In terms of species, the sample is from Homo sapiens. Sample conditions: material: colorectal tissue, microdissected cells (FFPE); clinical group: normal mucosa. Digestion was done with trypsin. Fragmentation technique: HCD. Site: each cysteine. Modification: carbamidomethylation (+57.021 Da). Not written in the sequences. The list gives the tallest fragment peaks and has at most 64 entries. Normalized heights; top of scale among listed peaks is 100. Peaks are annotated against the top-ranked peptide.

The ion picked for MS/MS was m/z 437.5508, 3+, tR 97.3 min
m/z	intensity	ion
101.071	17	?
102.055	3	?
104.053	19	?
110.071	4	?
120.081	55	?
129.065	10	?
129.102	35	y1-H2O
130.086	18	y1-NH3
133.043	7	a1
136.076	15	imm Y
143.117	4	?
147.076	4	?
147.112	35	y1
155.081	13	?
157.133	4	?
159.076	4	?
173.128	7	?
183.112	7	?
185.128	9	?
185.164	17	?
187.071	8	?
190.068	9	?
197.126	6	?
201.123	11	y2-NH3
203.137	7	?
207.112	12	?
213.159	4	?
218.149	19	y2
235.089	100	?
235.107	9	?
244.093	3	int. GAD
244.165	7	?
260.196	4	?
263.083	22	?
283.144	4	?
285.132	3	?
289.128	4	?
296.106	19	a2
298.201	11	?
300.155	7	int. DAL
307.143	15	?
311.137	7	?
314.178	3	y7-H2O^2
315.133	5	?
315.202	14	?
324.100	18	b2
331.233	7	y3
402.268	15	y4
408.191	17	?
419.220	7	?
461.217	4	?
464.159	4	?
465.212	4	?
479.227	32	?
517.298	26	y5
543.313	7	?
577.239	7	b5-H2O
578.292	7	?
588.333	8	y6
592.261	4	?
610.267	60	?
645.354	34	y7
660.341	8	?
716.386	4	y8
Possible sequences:
  CYIASAGADALAK (prob. 99%)
Mods: only the fixed ones | Calculated monoisotopic mass: 1309.6336 Da | Error: -2.3 ppm | Cleavages seen: 9 of 12 | From protein: Striatin (STRN, O43815) | Position in protein: 765-777 | Protein's organism: Homo sapiens | Neutral mass: 1309.631 Da